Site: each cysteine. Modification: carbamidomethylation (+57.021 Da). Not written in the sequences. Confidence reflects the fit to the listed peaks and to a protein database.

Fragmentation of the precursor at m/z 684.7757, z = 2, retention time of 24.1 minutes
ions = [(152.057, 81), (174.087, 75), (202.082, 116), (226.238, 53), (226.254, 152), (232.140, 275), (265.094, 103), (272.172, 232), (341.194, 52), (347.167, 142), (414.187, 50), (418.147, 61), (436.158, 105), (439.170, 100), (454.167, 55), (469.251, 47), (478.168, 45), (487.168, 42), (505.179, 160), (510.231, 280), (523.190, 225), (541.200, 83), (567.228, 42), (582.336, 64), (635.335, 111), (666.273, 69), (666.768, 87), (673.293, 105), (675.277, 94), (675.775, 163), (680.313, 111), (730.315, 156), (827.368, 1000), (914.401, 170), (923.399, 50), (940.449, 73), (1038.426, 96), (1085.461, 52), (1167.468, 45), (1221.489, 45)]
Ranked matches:
  NSEDNELQS(ph)PR, 99%
Elemental formula: C50H82N17O26P | Calculated monoisotopic mass: 1367.5355 Da | Mass error: +1.0 ppm | Share of listed intensity explained: 25% | Bond coverage: 7 of 10 | Neutral mass: 1367.537 Da | Order not fixed by the main ion series: N1-S2, N5-E6, P10-R11
Fragment matches:
m/z 174.09: a2
m/z 202.08: b2
m/z 272.17: y2
m/z 341.19: y3-H3PO4
m/z 439.17: y3
m/z 469.25: y4-H3PO4
m/z 567.23: y4
m/z 582.34: y5-H3PO4
m/z 675.78: precursor-H2O++
m/z 680.31: y5
m/z 923.40: y7
m/z 940.45: y8-H3PO4
m/z 1038.43: y8
m/z 1167.47: y9

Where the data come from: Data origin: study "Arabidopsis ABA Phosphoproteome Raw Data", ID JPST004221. The specimen is from Arabidopsis thaliana. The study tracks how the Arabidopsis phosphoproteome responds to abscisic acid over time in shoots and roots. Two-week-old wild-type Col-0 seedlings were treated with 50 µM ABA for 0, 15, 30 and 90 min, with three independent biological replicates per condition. Proteins were digested with trypsin. Instrument used: Q Exactive. Fragmentation used: HCD.